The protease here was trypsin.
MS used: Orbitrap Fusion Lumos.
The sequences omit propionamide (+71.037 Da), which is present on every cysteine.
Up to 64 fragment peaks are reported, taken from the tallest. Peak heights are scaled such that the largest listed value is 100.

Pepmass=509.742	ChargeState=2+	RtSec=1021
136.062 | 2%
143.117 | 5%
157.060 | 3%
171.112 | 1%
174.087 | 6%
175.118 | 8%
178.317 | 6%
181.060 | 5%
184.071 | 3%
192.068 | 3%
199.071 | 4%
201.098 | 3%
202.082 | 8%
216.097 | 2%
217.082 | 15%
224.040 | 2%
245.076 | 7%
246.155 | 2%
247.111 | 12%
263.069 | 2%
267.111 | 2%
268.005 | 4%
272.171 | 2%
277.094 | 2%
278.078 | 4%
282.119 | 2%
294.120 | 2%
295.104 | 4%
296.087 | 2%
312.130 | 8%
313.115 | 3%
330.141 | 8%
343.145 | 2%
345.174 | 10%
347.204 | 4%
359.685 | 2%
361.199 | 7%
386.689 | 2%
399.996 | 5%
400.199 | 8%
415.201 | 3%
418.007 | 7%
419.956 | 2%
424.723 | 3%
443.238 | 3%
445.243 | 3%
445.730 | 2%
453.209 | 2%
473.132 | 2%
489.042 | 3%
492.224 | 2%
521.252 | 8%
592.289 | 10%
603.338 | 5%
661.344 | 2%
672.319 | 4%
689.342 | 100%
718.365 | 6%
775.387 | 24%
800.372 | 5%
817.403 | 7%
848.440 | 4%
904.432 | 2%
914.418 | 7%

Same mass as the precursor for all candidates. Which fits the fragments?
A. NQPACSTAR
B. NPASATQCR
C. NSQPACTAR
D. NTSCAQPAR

Answer: C (NSQPACTAR). Count the b and y ions that match: 4 for A, 2 for B, 11 for C and 4 for D.

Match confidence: 0.99
Identified fragments: y6 689.342, y5 592.289, y6^2+ 345.174, b3-H2O 312.130, y7-H2O^2+ 400.199, y1 175.118, b2 202.082, y4 521.252, b3 330.141, y7 817.403, a2 174.087, y7-NH3 800.372, y3 347.204, y6-NH3 672.319, b3-NH3 313.115, b2-H2O 184.071, int. SQ 216.097, y8 904.432, int. PAC 343.145, y2 246.155